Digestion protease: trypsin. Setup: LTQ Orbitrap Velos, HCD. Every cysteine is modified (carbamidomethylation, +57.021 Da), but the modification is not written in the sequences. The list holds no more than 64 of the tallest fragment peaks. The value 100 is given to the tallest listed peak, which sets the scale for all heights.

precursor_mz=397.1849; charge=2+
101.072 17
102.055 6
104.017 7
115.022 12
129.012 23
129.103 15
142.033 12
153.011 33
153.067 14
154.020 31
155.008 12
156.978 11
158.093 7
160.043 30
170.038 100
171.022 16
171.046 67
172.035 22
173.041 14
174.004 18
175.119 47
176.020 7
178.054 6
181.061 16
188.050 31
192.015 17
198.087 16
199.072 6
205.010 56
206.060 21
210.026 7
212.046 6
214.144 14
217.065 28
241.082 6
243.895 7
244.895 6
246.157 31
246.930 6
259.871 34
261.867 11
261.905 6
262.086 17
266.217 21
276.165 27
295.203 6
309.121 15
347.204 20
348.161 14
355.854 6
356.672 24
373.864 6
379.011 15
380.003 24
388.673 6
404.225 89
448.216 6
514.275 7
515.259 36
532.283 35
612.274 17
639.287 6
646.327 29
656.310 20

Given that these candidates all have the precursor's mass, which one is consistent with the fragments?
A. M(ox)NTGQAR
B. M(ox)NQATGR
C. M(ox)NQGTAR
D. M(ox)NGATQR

Candidate C: M(ox)NQGTAR.

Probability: 99%
Annotation:
Q immonium 101.072
y1-NH3 158.093
y1 175.119
b2-CH4SO 198.087
y2 246.157
b2 262.086
y3 347.204
precursor-NH3^2 388.673
y4 404.225
y5-H2O 514.275
y5-NH3 515.259
y5 532.283
y6 646.327